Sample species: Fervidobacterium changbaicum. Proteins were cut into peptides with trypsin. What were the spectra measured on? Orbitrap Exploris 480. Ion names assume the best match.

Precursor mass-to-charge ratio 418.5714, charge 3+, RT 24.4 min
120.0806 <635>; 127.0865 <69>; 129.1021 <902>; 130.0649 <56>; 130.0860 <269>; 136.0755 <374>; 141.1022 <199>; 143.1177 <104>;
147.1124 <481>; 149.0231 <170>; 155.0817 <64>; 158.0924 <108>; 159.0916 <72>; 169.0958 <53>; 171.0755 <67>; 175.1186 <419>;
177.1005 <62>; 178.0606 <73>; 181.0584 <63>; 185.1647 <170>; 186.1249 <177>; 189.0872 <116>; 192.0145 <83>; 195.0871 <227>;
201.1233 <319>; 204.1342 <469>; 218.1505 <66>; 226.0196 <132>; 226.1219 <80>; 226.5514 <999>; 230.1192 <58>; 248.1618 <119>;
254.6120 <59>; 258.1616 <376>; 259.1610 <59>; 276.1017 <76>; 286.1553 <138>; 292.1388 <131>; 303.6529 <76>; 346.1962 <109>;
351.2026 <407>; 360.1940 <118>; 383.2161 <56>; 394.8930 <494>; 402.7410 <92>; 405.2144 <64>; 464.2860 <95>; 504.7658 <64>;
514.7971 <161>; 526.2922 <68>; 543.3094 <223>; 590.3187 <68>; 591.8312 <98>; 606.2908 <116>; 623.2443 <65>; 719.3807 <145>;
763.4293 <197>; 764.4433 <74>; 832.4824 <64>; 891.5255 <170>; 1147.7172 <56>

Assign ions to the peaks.
147.1124 is y_1 +K; 204.1342 is y_2 +G; 351.2026 is y_3 +F; 464.2860 is y_4 +I; 763.4293 is y_7 +GEL; 891.5255 is y_8 +K; 514.7971 is y_9 2+ +H; 543.3094 is y_10 2+ +G; 591.8312 is y_11 2+ +P; 394.8930 is y_11 3+; 169.0958 is b_2 +AP; 226.1219 is b_3 +G; 129.1021 is y_1-H2O; 130.0860 is y_1-NH3; 186.1249 is y_2-H2O; 141.1022 is a_2; 292.1388 is PGH internal; 120.0806 is immonium F

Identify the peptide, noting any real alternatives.
APGHKGELIFGK - 0.99